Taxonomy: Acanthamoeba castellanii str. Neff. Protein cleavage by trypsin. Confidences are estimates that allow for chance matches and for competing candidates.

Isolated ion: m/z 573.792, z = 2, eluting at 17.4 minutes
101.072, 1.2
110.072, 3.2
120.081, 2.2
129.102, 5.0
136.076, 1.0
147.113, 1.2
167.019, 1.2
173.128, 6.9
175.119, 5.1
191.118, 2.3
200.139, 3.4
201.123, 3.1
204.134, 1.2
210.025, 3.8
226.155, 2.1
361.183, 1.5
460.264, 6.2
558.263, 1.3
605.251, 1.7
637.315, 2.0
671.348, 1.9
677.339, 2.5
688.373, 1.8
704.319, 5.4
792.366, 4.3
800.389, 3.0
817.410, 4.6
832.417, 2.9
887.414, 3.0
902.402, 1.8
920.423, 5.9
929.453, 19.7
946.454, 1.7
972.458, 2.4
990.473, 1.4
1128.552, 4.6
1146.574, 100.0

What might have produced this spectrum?
  SLEELDRER (prob. 99%)

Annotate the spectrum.
173.128: a2
175.119: y1
201.123: b2
460.264: y3
558.263: y4-NH3
671.348: y5-NH3
688.373: y5
800.389: y6-NH3
817.410: y6
946.454: y7
972.458: b8
1146.574: prec

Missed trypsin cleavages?
1, on the C-terminal side of R7.